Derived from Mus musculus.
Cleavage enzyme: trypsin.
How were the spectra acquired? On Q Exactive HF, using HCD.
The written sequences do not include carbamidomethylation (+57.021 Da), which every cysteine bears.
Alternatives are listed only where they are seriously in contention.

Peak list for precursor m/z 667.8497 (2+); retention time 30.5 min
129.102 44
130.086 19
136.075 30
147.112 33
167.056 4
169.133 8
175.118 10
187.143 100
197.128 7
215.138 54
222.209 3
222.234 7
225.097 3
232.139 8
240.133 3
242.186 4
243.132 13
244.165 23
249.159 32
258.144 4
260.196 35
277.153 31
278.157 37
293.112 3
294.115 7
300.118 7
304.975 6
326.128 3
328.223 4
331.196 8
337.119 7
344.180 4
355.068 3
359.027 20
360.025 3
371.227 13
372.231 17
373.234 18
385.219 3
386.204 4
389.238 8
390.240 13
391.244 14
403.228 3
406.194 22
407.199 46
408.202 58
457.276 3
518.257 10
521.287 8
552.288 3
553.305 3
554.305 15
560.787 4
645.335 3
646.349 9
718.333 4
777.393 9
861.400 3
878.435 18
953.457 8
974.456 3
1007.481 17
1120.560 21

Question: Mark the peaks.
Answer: y1 at 147.112 | y3 at 403.228 | y4 at 518.257 | y5 at 646.349 | y6 at 777.393 | y7 at 878.435 | y8 at 1007.481 | y9 at 1120.560 | y9++ at 560.787 | b2 at 215.138 | b3 at 328.223 | y1-H2O at 129.102 | y1-NH3 at 130.086 | y2-NH3 at 258.144 | y3-H2O at 385.219 | y3-NH3 at 386.204 | y7-NH3 at 861.400 | b2-H2O at 197.128 | a2 at 187.143 | IET internal at 344.180

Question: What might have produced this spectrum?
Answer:
1) TIIETMKDQQK (secure, 99%)

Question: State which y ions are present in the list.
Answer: y1, y3, y4, y5, y6, y7, y8 and y9.

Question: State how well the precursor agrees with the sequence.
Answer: Calculated m/z: 667.8529; error: -4.7 ppm.

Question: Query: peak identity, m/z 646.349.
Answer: m/z 646.349 = y5; the last 5 residues (KDQQK), charge 1+.